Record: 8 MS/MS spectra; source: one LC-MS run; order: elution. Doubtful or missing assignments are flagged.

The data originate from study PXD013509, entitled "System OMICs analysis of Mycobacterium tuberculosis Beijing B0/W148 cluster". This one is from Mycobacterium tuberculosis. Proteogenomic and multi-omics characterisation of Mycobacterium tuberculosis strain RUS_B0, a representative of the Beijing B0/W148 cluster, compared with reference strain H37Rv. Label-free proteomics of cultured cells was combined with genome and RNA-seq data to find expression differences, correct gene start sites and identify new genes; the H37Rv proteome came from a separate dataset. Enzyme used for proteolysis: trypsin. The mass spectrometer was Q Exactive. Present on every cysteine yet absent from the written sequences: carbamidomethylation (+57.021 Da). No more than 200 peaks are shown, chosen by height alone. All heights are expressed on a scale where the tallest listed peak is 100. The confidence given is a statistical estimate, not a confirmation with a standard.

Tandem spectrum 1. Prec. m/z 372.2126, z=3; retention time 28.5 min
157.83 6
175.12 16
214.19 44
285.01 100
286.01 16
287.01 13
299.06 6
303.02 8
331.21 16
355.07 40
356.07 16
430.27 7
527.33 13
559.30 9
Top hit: LREGMPVGVR at M+1 (90%)
Chemical formula: C47H84N16O13S
Source protein: Large ribosomal subunit protein uL5 (rplE, P9WH83)
Species: Mycobacterium tuberculosis
Neutral mass: 1113.616 Da (M+1 peak)
Peaks accounted for: [(175.12, "y1"), (331.21, "y3"), (430.27, "y4"), (527.33, "y5")]

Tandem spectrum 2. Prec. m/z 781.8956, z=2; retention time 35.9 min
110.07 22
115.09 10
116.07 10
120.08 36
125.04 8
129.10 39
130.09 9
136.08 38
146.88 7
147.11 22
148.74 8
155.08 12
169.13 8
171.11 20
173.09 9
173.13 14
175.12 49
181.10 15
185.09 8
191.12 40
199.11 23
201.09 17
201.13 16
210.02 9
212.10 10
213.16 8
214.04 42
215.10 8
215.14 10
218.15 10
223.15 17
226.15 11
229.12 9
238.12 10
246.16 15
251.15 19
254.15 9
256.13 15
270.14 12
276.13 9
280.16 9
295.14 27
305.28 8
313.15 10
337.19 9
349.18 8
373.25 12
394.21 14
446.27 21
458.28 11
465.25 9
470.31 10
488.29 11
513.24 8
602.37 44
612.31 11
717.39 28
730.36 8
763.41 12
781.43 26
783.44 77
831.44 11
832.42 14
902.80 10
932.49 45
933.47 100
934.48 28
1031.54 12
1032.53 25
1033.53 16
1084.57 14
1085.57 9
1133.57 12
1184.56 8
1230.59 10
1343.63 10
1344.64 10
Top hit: AFGGPTVTN(deam)DGVTVAR (98%)
Chemical formula: C67H107N19O24
Precursor error: +1.9 ppm
Source protein: Chaperonin GroEL 1 (groEL1, P9WPE9)
Species: Mycobacterium tuberculosis
Neutral mass: 1561.777 Da
Peaks accounted for: [(120.08, "imm. F"), (175.12, "y1"), (191.12, "a2"), (212.10, "int GGP"), (238.12, "int GPT-H2O"), (246.16, "y2"), (256.13, "int GPT"), (276.13, "b3"), (446.27, "y4"), (513.24, "b6-H2O"), (602.37, "y6"), (612.31, "b7-H2O"), (717.39, "y7"), (832.42, "y8"), (933.47, "y9"), (934.48, "y9 isotope"), (1032.53, "y10"), (1033.53, "y10 isotope"), (1133.57, "y11")]

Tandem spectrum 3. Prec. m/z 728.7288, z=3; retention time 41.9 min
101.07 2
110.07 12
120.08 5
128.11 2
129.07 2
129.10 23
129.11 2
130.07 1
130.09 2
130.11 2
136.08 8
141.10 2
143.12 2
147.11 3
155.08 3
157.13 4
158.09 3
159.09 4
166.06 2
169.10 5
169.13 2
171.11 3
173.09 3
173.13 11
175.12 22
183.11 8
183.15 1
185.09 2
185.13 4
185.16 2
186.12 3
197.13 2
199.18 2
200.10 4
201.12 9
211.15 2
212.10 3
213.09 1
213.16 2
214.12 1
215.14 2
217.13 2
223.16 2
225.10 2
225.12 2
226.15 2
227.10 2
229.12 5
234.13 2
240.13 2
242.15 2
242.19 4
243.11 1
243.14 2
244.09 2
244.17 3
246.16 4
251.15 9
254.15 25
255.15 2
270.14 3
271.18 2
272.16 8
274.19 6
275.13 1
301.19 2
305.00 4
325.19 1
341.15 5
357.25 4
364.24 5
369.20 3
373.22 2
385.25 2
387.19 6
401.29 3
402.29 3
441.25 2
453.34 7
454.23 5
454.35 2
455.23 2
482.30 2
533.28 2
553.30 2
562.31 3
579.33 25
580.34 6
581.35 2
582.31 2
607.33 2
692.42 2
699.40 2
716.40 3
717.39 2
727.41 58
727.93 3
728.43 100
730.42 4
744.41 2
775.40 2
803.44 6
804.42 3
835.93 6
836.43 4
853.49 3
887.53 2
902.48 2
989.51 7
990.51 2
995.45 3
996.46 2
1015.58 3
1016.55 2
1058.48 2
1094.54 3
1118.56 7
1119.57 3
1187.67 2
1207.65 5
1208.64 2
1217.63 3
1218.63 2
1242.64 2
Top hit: VTALKPNELVEWSHPLGHR at M+1 (99%)
Chemical formula: C99H155N29O27
Source protein: Uncharacterized protein Rv0088 (Rv0088, P9WM73)
Species: Mycobacterium tuberculosis
Neutral mass: 2183.165 Da (M+1 peak)
Peaks accounted for: [(110.07, "imm. H"), (143.12, "int LG-CO"), (155.08, "int TA-H2O"), (157.13, "int AL-CO"), (158.09, "y1-NH3"), (159.09, "imm. W"), (171.11, "int LG"), (173.09, "int TA"), (173.13, "a2"), (175.12, "y1"), (183.11, "b2-H2O"), (183.15, "int PL-CO"), (185.13, "int AL"), (201.12, "b2"), (211.15, "int PL"), (225.10, "int SH"), (226.15, "int KP"), (229.12, "int VE"), (242.19, "int LK"), (244.09, "int NE"), (244.17, "a3"), (254.15, "b3-H2O"), (255.15, "b3-H2O isotope"), (272.16, "b3"), (357.25, "a4"), (369.20, "y3"), (385.25, "b4"), (454.23, "int PNEL"), (455.23, "int PNEL isotope"), (482.30, "y4"), (553.30, "int PNELV"), (562.31, "y5-NH3"), (579.33, "y5"), (580.34, "y5 isotope"), (581.35, "y5 2nd isotope"), (716.40, "y6"), (803.44, "y7"), (835.93, "y14 2+"), (853.49, "b8"), (989.51, "y8"), (990.51, "y8 isotope"), (1118.56, "y9"), (1119.57, "y9 isotope"), (1217.63, "y10"), (1218.63, "y10 isotope")]

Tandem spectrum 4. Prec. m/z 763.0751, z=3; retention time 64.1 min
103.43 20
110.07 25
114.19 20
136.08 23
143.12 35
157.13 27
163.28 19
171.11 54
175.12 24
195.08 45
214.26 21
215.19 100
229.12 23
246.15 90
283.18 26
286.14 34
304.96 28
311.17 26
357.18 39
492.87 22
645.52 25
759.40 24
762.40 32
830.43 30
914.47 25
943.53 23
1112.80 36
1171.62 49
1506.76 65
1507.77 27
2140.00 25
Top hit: VAIDAPGGVPTHEVLAELVGDAR at M+1 (90%)
Chemical formula: C100H164N28O33
Source protein: Uncharacterized protein Rv2030c (Rv2030c, P9WLM1)
Species: Mycobacterium tuberculosis
Neutral mass: 2286.203 Da (M+1 peak)
Peaks accounted for: [(110.07, "imm. H"), (143.12, "a2"), (171.11, "b2"), (175.12, "y1"), (229.12, "int ID"), (246.15, "y2"), (311.17, "int PGGV"), (759.40, "y7"), (830.43, "y8"), (943.53, "y9"), (1171.62, "y11"), (1506.76, "y14"), (1507.77, "y14 isotope")]

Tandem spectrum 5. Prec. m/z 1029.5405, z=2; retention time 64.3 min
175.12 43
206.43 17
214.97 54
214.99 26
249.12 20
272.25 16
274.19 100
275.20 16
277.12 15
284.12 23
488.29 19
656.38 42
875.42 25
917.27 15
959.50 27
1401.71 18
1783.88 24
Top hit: AISFRPTADLVDDIGPDVR at M+1 (60%)
Neutral mass: 2057.066 Da (M+1 peak)
Peaks accounted for: [(175.12, "y1"), (274.19, "y2"), (275.20, "y2 isotope"), (656.38, "y6"), (959.50, "b9"), (1401.71, "b13"), (1783.88, "b17")]

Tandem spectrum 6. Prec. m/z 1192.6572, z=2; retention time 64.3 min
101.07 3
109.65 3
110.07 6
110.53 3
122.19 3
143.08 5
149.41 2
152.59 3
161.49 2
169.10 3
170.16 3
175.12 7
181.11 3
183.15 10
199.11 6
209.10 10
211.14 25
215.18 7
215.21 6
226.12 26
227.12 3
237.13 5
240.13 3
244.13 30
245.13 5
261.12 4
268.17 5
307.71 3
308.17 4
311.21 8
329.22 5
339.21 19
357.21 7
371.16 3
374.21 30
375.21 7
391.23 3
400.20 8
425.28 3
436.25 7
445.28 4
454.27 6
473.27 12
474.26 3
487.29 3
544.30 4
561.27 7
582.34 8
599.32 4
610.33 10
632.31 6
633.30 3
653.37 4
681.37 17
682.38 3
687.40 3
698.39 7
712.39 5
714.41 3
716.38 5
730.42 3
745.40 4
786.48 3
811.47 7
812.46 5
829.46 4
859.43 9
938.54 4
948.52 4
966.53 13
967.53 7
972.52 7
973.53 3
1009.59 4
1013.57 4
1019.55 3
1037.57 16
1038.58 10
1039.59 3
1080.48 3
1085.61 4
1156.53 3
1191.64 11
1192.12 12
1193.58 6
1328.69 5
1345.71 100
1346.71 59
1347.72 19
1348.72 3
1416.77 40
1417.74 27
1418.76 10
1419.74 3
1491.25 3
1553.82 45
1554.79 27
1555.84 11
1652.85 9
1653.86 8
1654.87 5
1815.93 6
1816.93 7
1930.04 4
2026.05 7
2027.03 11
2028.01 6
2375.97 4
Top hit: AATLPIYVHAPYLINLASANNR at M+2 (99%)
Chemical formula: C109H172N30O30
Source protein: Probable endonuclease 4 (end, P9WQ13)
Species: Mycobacterium tuberculosis
Neutral mass: 2383.300 Da (M+2 peak)
Peaks accounted for: [(110.07, "imm. H"), (143.08, "b2"), (169.10, "int AP"), (175.12, "y1"), (181.11, "int HA-CO"), (183.15, "int LP-CO"), (209.10, "int HA"), (211.14, "int LP"), (226.12, "b3-H2O"), (227.12, "b3-H2O isotope"), (237.13, "int VH"), (244.13, "b3"), (261.12, "int PY"), (308.17, "int VHA"), (329.22, "a4"), (339.21, "b4-H2O"), (357.21, "b4"), (374.21, "int PIY"), (375.21, "int PIY isotope"), (436.25, "b5-H2O"), (454.27, "b5"), (473.27, "int PIYV"), (487.29, "int LPIY"), (561.27, "y5"), (610.33, "int PIYVH"), (632.31, "y6"), (681.37, "int PIYVHA"), (730.42, "b7"), (745.40, "y7"), (811.47, "b8-H2O"), (859.43, "y8"), (948.52, "b9-H2O"), (966.53, "b9"), (972.52, "y9"), (973.53, "y9 isotope"), (1013.57, "y18 2+"), (1019.55, "b10-H2O"), (1037.57, "b10"), (1038.58, "b10 isotope"), (1039.59, "b10 2nd isotope"), (1085.61, "y10"), (1328.69, "y12-NH3"), (1345.71, "y12"), (1346.71, "y12 isotope"), (1347.72, "y12 2nd isotope"), (1348.72, "y12 3rd isotope"), (1416.77, "y13"), (1553.82, "y14"), (1815.93, "y16"), (1816.93, "y16 isotope"), (2026.05, "y18")]

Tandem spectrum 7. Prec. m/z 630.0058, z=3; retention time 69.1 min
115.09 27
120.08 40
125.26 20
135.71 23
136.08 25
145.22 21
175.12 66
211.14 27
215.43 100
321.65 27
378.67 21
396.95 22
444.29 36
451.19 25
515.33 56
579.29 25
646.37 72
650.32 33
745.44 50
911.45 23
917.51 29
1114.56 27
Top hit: VNPSEALTASTAVMAGIVR at M+1 (90%)
Chemical formula: C80H139N23O27S
Source protein: Probable diacyglycerol O-acyltransferase tgs1 (tgs1, P9WKC9)
Species: Mycobacterium tuberculosis
Neutral mass: 1886.996 Da (M+1 peak)
Peaks accounted for: [(175.12, "y1"), (444.29, "y4"), (515.33, "y5"), (646.37, "y6"), (745.44, "y7"), (917.51, "y9")]

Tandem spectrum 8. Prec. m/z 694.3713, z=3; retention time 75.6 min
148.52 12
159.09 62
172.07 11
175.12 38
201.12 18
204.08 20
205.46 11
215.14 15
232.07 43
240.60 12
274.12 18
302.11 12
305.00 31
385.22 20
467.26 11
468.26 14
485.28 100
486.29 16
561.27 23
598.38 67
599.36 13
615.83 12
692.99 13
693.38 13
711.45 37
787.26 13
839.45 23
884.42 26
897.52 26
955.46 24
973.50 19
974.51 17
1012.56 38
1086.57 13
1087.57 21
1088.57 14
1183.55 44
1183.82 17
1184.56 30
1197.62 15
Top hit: GRPSYPPEAIDWLLPAAAR at M+1 (99%)
Chemical formula: C96H146N26O26
Source protein: Uncharacterized methyltransferase Rv3342 (Rv3342, P9WK01)
Species: Mycobacterium tuberculosis
Neutral mass: 2080.092 Da (M+1 peak)
Peaks accounted for: [(159.09, "imm. W"), (175.12, "y1"), (302.11, "int DW"), (468.26, "y5-NH3"), (485.28, "y5"), (561.27, "b5"), (598.38, "y6"), (711.45, "y7"), (884.42, "b8"), (897.52, "y8"), (955.46, "b9"), (1012.56, "y9"), (1183.55, "b11"), (1184.56, "b11 isotope")]